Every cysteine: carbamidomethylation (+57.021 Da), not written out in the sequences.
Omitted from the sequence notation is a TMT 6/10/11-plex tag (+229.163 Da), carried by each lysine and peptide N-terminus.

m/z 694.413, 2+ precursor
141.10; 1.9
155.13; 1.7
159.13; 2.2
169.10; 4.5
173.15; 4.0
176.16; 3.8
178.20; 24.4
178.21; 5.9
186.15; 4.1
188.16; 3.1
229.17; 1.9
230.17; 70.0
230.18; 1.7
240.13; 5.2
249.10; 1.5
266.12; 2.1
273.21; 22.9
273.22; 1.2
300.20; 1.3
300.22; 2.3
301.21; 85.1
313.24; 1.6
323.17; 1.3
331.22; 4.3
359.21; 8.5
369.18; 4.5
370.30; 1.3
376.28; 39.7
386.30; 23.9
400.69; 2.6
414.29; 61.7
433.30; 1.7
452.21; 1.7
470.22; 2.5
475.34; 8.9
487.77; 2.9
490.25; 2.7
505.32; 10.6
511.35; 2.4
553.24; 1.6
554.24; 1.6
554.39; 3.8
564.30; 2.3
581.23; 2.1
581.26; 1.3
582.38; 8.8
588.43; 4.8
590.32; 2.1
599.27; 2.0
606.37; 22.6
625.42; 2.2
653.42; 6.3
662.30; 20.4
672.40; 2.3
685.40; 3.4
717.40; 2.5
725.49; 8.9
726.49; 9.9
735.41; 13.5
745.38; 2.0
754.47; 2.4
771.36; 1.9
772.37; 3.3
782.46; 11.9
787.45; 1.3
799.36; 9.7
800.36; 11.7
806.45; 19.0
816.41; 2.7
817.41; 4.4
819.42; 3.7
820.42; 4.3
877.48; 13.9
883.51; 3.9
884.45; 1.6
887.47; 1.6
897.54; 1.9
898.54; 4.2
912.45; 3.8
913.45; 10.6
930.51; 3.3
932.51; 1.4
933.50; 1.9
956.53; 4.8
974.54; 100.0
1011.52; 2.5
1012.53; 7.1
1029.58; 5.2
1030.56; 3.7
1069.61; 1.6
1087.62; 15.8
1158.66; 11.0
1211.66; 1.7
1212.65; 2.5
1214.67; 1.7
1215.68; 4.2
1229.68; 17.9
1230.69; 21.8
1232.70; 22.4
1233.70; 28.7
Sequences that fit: {"ALPAAETEK": "99%"}
Modified residues: only the fixed ones
Formula: C56[13C]8H108N12[15N]2O19
Theoretical neutral mass: 1386.8124 Da
Intensity explained: 61%
Bonds covered: 8 of 8
Species: Mus musculus
Observed mass: 1386.811 Da
Order taken from the database: none
Peak assignments: 141.10 = int(PA-CO), 169.10 = int(PA), 230.17 = intact tag, 240.13 = int(PAA), 273.21 = a1, 301.21 = b1, 369.18 = int(PAAE), 376.28 = y1, 386.30 = a2, 414.29 = b2, 470.22 = int(PAAET), 487.77 = y7^2+, 505.32 = y2, 511.35 = b3, 554.39 = a4, 582.38 = b4, 599.27 = int(PAAETE), 606.37 = y3, 625.42 = a5, 653.42 = b5, 717.40 = y4-H2O, 735.41 = y4, 754.47 = a6, 782.46 = b6, 806.45 = y5, 877.48 = y6, 883.51 = b7, 956.53 = y7-H2O, 974.54 = y7, 1069.61 = y8-H2O, 1087.62 = y8
Probable second peptide in the scan: EMGDHLVK, charge 2, m/z 693.89; its peaks: 475.34 = y2, 490.25 = b2, 588.43 = y3, 662.30 = b4, 725.49 = y4, 799.36 = b5, 897.54 = y6, 912.45 = b6, 1011.52 = b7

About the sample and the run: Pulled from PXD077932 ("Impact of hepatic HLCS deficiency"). The sample was prepared from Mus musculus. Sample conditions: run type: fraction series; material: liver; genotype: Hlcs floxed; time: 24 h fasted; tmt mix: eGFP-injected control and iCre-injected Hlcs liver knockout; fraction: 13. Digestion: trypsin. Fragment spectra were generated by HCD and measured on Orbitrap Fusion Lumos.